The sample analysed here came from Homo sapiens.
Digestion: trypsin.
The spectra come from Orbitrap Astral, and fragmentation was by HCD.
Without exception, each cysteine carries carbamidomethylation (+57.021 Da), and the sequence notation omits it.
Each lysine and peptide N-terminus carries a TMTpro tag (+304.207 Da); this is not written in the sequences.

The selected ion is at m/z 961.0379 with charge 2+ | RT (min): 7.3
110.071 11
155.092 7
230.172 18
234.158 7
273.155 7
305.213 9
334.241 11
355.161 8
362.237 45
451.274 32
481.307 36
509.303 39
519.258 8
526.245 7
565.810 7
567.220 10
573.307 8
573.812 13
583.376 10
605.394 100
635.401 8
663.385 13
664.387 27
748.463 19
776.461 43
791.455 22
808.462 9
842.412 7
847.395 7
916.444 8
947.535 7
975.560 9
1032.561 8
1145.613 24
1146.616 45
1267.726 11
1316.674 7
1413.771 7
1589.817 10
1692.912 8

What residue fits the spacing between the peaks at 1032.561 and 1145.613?
Delta = 113.052; match: proline (P) with oxidation (residue mass 113.048).

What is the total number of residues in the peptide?
A total of 14 residues.

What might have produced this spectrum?
  GFPGLP[Oxidation]GPSGEPGK: 0.90

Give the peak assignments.
cleaved tag	305.213
a1	334.241
internal P[Oxidation]GPS	355.161
b1	362.237
a2	481.307
b2	509.303
y9++	573.307
y3	605.394
b4	663.385
a5	748.463
b5	776.461
y5	791.455
y8	1032.561
y9	1145.613
b11	1316.674

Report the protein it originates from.
Collagen alpha-1(II) chain (COL2A1, P02458), residues 993 to 1006 (shared; other genes: 1).

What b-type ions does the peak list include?
b1, b2, b4, b5 and b11.

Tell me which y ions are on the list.
y3, y5, y8 and y9.

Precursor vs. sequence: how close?
The calculated m/z comes out at 961.0374, for an error of +0.5 ppm.